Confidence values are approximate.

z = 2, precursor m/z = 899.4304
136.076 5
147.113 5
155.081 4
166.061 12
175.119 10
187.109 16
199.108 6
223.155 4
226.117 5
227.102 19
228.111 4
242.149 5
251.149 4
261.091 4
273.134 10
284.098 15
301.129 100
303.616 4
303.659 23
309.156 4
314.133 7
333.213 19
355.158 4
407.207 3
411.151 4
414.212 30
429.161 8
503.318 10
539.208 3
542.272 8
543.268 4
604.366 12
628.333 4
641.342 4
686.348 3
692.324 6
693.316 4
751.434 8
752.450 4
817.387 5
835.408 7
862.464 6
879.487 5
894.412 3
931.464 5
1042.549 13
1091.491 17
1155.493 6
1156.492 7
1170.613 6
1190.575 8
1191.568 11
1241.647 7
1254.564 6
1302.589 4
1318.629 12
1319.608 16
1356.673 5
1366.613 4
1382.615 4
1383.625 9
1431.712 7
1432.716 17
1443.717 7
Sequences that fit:
  AGPESDAQYQFTGIK[Carboxymethyl]K (confidence 0.75)
  something unlisted (confidence 0.25)
Observed mass: 1796.846 Da
Fragment matches:
333.213	y2
1042.549	y8
604.366	y5
503.318	y4
429.161	int PESD
751.434	y6
1241.647	y10
1443.717	y12
835.408	y14 2+
314.133	int PES
1170.613	y9
862.464	y7-NH3
879.487	y7
136.076	Y immonium
817.387	b15-H2O 2+
226.117	b3
1356.673	y11
147.113	y1
355.158	b4
539.208	b6-H2O

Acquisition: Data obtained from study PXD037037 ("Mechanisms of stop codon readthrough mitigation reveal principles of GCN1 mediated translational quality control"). The study covers Caenorhabditis elegans and Homo sapiens. Peptides were produced with trypsin as the protease. Recorded with HCD fragmentation (instrument: Q Exactive HF).